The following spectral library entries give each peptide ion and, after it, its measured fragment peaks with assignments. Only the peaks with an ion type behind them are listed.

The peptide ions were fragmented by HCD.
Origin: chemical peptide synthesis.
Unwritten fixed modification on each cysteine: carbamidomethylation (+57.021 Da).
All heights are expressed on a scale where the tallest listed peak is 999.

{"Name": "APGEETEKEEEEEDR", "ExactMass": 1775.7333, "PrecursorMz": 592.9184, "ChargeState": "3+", "mz": [102.0547, 141.1022, 169.0965, 175.1200, 284.1238, 290.1462, 413.1678, 419.1894, 532.2299, 548.2219, 569.2391, 647.2767, 677.2696, 702.7955, 711.7960, 776.3118, 795.8245, 804.8279, 806.3121, 853.3607, 917.3488, 935.3583, 1063.4429], "intensity": [129, 298, 150, 262, 140, 162, 108, 127, 173, 186, 849, 171, 252, 135, 183, 166, 216, 999, 374, 175, 97, 351, 196], "ann": ["imm E", "a2", "b2", "y1", "int PGE", "y2", "int PGEE", "y3", "y8 2+", "y4", "y14 3+", "y10 2+", "y5", "y11-H2O 2+", "y11 2+", "y12 2+", "y13-H2O 2+", "y13 2+", "y6", "y14 2+", "y7-H2O", "y7", "y8"]}
Conf.: confident

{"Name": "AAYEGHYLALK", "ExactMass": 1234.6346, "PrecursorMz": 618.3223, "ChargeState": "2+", "mz": [115.0861, 129.1018, 130.0860, 136.0755, 143.0809, 147.1125, 260.1960, 293.1125, 306.1434, 331.2327, 407.1942, 435.1859, 444.3180, 456.7478, 465.7536, 547.2855, 573.7957, 582.8039, 607.3786, 609.3229, 629.2668, 744.4363, 792.3297, 801.4602, 905.4117, 930.5010, 976.4520, 1089.5321, 1093.5592], "intensity": [79, 75, 68, 268, 69, 197, 109, 93, 116, 87, 38, 73, 33, 32, 73, 999, 31, 270, 69, 182, 49, 90, 78, 310, 136, 345, 183, 156, 165], "ann": ["a2", "y1-H2O", "y1-NH3", "imm Y", "b2", "y1", "y2", "int YE", "b3", "y3", "a4", "b4", "y4", "y8-H2O 2+", "y8 2+", "y9 2+", "y10-H2O 2+", "y10 2+", "y5", "precursor-H2O 2+", "b6", "y6", "b7", "y7", "b8", "y8", "b9", "b10", "y9"]}
Conf.: confident

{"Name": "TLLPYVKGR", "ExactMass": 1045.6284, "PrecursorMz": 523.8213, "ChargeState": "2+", "mz": [136.0759, 175.1192, 183.1492, 187.1442, 211.1441, 215.1391, 228.1705, 232.1406, 233.1285, 261.1236, 311.6870, 328.2242, 343.2095, 360.2131, 416.7556, 442.2773, 459.3040, 488.2862, 622.3676, 702.3937, 719.4199, 815.4783, 832.5048], "intensity": [34, 46, 19, 657, 15, 556, 22, 37, 87, 100, 38, 15, 29, 363, 50, 17, 165, 15, 198, 64, 999, 12, 145], "ann": ["imm Y", "y1", "int LP-CO", "a2", "int LP", "b2", "int VK", "y2", "int PY-CO", "int PY", "y5 2+", "b3", "y3-NH3", "y6 2+", "y7 2+", "y4-NH3", "y4", "int PYVK", "y5", "y6-NH3", "y6", "y7-NH3", "y7"]}
Conf.: confident

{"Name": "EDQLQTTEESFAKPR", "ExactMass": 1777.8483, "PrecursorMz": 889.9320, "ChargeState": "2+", "mz": [101.0709, 120.0807, 175.1194, 214.1547, 217.0812, 227.0661, 242.1494, 244.0917, 245.0797, 272.1714, 355.1252, 373.1360, 400.2667, 468.2081, 471.3048, 486.2186, 614.2786, 618.3782, 697.3175, 703.8610, 705.4057, 759.3925, 834.4492, 881.4121, 963.4949, 1064.5370, 1147.5679, 1165.5853, 1275.6436, 1276.6278, 1293.6423, 1406.7207, 1407.7134], "intensity": [334, 66, 216, 85, 59, 287, 107, 286, 57, 641, 697, 687, 168, 129, 163, 175, 62, 160, 59, 62, 335, 64, 297, 72, 325, 572, 93, 999, 116, 225, 586, 147, 147], "ann": ["imm Q", "imm F", "y1", "int QL-CO", "a2", "b2-H2O", "int QL", "int DQ", "b2", "y2", "b3-H2O", "b3", "y3", "b4-H2O", "y4", "b4", "b5", "y5", "b6-H2O", "y12 2+", "y6", "y13-NH3 2+", "y7", "precursor-NH3 2+", "y8", "y9", "y10-H2O", "y10", "y11-H2O", "y11-NH3", "y11", "y12", "y12 M+1"]}
Conf.: confident